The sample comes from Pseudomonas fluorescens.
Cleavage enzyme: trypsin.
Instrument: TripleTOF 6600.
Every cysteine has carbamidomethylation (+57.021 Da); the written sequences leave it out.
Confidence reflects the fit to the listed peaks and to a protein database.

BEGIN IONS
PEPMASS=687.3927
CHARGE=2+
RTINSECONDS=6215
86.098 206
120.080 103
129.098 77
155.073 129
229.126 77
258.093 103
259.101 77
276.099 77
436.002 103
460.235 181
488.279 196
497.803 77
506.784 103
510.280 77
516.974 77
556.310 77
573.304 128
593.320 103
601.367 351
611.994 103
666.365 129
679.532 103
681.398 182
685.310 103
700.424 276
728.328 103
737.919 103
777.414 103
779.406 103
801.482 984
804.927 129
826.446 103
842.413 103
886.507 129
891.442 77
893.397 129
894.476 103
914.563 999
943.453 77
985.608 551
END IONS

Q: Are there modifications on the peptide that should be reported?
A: Modifications to report: none.

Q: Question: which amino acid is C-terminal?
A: R, that is, arginine.

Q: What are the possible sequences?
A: GSMLAITVLELAR, 0.99

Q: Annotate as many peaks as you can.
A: {"y8": 914.563, "y7": 801.482, "y9": 985.608, "y5": 601.367, "y6": 700.424, "Imm-L/I": 86.098, "y4": 488.279, "b9": 886.507, "b6": 573.304, "b3-18": 258.093, "y2-17": 229.126, "b3": 276.099}

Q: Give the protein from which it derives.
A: Probable septum site-determining protein MinC (minC, C3K0D3), residues 17 to 29.

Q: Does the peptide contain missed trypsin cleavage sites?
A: It has none.

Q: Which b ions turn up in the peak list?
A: b3, b6 and b9.

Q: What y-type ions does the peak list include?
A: y4, y5, y6, y7, y8 and y9.